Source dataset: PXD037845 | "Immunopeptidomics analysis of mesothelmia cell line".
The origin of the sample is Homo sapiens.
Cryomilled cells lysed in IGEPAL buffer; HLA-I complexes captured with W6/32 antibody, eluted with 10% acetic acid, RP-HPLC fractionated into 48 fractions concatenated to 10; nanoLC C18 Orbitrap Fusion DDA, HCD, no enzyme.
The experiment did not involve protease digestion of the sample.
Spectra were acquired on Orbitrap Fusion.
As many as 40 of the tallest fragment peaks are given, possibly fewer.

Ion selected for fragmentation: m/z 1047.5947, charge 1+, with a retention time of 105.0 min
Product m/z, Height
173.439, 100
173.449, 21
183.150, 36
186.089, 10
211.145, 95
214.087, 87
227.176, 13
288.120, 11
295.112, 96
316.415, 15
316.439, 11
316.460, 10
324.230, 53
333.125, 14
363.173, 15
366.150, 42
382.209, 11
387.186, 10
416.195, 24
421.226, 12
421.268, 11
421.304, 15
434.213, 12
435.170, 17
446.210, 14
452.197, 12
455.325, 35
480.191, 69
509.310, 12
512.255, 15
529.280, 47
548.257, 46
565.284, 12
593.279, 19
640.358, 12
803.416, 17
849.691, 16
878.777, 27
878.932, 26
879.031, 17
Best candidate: FM[Oxidation]ANIPLLL
Posterior probability: 99%
Other contenders: n/a
Modified residues: oxidation on M2 | Monoisotopic mass: 1046.5834 Da | Mass error: +3.8 ppm | Cleavages seen: 5 of 8 | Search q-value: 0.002 | Source protein: Prosaposin (PSAP, P07602) | Position in protein: 171-179 | Precursor neutral mass: 1046.587 Da | Order not fixed by the main ion series: F1-M2, P6-L7
Annotated peaks:
m/z 455.325: y4
m/z 295.112: b2
m/z 366.150: b3
m/z 480.191: b4
m/z 593.279: b5
m/z 803.416: b7
m/z 227.176: y2-H2O
m/z 416.195: b4-CH4SO
m/z 529.280: b5-CH4SO
m/z 452.197: a4
m/z 565.284: a5
m/z 324.230: int. IPL
m/z 333.125: int. M[Oxidation]AN
m/z 446.210: int. M[Oxidation]ANI